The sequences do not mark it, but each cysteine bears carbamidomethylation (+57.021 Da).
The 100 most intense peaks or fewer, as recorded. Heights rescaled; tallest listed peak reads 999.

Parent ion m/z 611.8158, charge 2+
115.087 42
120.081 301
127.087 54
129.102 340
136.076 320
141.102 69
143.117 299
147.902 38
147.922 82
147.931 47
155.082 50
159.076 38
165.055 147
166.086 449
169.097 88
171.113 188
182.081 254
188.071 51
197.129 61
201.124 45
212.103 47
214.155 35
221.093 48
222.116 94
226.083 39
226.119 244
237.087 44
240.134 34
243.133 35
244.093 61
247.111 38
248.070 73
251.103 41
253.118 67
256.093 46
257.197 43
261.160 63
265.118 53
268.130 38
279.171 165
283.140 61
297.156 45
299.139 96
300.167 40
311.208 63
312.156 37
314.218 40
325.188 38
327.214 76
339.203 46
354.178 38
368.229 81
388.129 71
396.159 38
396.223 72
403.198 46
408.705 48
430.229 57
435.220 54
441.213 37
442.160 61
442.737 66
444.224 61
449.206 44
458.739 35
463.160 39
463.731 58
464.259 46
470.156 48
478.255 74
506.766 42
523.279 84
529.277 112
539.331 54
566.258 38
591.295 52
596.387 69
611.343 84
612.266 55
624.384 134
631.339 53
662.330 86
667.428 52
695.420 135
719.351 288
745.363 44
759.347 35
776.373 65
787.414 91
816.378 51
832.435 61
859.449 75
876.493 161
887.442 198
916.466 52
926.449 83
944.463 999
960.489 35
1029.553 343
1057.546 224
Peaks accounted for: y1 +F at 166.086, y2 +L at 279.171, b2 +KK at 257.197, b5 +SCS at 591.295, b6 +A at 662.330, b7 +G at 719.351, b8++ +P at 408.705, b9 +A at 887.442, b9++ at 444.224, b10 +G at 944.463, b11 +L at 1057.546, b11++ at 529.277, y2-H2O at 261.160, b9-H2O++ at 435.220, b10-H2O at 926.449, b10-H2O++ at 463.731, a9 at 859.449, a10 at 916.466, a11 at 1029.553, int. AGP at 226.119, int. GPAG at 283.140, int. AGPA at 297.156, int. PAGL at 339.203, imm(F) at 120.081
Top hit: KKSCSAGPAGLF
Confidence in the match: 99%
Modifications: only the fixed ones
Formula: C53H87N15O16S
Calculated mass: 1221.6176 Da
Organism: Caenorhabditis elegans
Order not fixed by the main ion series: S3-S5

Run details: The specimen is from Caenorhabditis elegans. Conditions of this sample: strain: syp-4::ha(ie29); gfp::cosa-1(meIs8); genotype: HA-tagged SYP-4, GFP-tagged COSA-1; material: meiotic nuclei from germline; time: young adult (48 hours after L1); medium: peptone-enriched nematode growth medium with E. coli OP50; treatment: bait: anti-HA antibody (SYP-4::HA); extract: anti-HA immunoprecipitation, in-gel digestion. The protease used was chymotrypsin.